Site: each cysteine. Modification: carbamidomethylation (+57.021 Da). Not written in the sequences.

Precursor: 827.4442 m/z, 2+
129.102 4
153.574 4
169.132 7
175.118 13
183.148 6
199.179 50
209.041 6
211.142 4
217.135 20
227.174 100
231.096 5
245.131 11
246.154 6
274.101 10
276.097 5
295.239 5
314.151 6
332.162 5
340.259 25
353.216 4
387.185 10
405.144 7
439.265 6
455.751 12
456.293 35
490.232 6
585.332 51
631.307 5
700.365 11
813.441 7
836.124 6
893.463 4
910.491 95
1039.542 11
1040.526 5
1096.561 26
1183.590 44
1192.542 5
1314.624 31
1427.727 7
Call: LLIMSGEPIDEPIAR [very high, 99%]
Modifications: none
Precursor error: -4.2 ppm
Bonds covered: 12 of 14
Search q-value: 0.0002
From protein: Putative Quercetin 2,3-dioxygenase (NITMOv2_0011, A0A0K2G6A6)
Protein positions: 252-266
Taxon: Nitrospira moscoviensis
Peaks accounted for:
- y1, 175.118
- internal PI-CO, 183.148
- a2, 199.179
- internal PI, 211.142
- internal IM-CO, 217.135
- b2, 227.174
- internal IM, 245.131
- y2, 246.154
- internal SGE, 274.101
- internal IMS-H2O, 314.151
- internal IMS, 332.162
- b3, 340.259
- internal MSGE, 405.144
- y4-NH3, 439.265
- y8 2+, 455.751
- y4, 456.293
- y5, 585.332
- y6, 700.365
- y7, 813.441
- y8-NH3, 893.463
- y8, 910.491
- y9, 1039.542
- y10, 1096.561
- y11, 1183.590
- y12, 1314.624
- y13, 1427.727

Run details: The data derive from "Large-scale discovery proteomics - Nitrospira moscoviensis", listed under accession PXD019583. The biological material was derived from Nitrospira moscoviensis. The sample: run type: fraction series; strain: M-1; genome: NZ_CP011801.1; material: cells; medium: NOB mineral salts medium with nitrite; setting: membrane bioreactor, steady state; extract: soluble protein fraction, high pH reversed-phase fractionated; fraction: high pH fraction 5. The protease here was trypsin. The mass spectrometer used for acquisition was Q Exactive.